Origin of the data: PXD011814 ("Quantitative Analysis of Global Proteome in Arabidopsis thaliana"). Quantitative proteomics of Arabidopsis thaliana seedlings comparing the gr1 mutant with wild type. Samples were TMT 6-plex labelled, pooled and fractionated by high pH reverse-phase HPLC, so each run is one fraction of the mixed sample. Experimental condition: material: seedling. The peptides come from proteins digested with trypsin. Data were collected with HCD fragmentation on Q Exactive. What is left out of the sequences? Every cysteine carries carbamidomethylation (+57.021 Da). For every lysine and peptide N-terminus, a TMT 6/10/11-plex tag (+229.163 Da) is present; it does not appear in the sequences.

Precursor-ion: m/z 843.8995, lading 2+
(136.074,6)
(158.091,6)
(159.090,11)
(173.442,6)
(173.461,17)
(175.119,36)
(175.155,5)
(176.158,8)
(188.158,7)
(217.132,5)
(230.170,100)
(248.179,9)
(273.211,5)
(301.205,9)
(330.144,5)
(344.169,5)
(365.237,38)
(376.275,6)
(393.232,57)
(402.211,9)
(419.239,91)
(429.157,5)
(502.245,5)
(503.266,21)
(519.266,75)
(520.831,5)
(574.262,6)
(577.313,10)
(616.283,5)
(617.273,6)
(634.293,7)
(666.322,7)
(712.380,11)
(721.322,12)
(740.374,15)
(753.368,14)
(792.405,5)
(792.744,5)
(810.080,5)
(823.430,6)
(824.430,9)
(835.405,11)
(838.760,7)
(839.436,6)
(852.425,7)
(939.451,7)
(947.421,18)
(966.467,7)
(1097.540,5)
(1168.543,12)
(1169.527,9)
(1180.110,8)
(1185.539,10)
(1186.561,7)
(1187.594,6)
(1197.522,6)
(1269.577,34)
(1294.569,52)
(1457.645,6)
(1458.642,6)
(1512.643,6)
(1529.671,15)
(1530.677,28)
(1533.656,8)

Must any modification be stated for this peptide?
Yes, it is modified: deamidation on N8.

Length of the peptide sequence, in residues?
Its length is 12 residues.

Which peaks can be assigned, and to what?
intact tag at 230.170 | y_4 at 519.266 | b_1 at 393.232 | y_11 at 1294.569 | a_1 at 365.237 | y_1 at 175.119 | y_8 at 947.421 | b_4 at 740.374 | b_8 at 1168.543 | y_6 at 721.322 | immonium W at 159.090 | a_4 at 712.380 | b_3 at 577.313 | b_6 at 966.467 | y_5 at 634.293 | y_1-NH3 at 158.091 | y_10 at 1197.522 | y_5-NH3 at 617.273 | immonium Y at 136.074 | y_2-NH3 at 344.169 | y_5-H2O at 616.283 | y_4-NH3 at 502.245

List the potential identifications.
1) YPSYPESN[Deamidated]GTWR - very strong

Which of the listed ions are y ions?
y1, y4, y5, y6, y8, y10 and y11.